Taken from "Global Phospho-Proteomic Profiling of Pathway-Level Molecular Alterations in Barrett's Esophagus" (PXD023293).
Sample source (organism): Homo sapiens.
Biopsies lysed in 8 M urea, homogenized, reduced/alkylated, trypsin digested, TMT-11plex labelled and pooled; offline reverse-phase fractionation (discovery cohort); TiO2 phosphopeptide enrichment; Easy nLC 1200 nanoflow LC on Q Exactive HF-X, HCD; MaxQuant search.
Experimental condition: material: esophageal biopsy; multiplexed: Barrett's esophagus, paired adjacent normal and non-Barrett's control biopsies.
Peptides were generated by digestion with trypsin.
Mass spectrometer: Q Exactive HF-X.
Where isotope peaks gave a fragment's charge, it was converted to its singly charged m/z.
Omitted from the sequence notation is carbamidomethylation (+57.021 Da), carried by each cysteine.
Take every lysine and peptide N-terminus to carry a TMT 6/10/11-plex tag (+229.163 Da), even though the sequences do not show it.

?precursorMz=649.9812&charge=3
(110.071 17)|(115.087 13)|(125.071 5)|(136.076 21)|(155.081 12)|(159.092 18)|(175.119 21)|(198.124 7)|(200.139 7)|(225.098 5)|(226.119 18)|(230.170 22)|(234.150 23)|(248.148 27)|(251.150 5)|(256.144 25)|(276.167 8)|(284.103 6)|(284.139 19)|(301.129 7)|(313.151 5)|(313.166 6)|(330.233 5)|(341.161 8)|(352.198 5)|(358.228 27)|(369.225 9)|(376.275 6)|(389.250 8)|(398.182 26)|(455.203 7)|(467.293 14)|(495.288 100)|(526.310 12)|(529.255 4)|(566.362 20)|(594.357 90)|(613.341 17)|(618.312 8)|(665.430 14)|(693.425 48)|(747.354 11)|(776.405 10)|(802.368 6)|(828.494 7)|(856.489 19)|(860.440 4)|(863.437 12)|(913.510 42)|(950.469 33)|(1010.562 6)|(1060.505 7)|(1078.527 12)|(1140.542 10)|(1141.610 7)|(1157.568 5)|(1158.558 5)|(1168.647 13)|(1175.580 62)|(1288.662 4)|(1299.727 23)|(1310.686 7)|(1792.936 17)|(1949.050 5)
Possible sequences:
* LCDELTGQCICPPR | 90%
Modifications: only the fixed ones | Elemental formula: C77[13C]4H135N22[15N]O26S3 | Precursor error: +0.1 ppm | Intensity explained: 9% | Backbone bonds with an ion: 7 of 13 | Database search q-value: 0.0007 | Protein match: Laminin subunit alpha-5 (LAMA5, O15230) | Location: 1490-1503 | Species: Homo sapiens | Precursor neutral mass: 1946.922 Da
Peak labels: 175.119 (y1); 369.225 (y3); 529.255 (y4); 802.368 (y6); 618.312 (b3); 747.354 (b4); 860.440 (b5); 352.198 (y3-17); 230.170 (tag ion)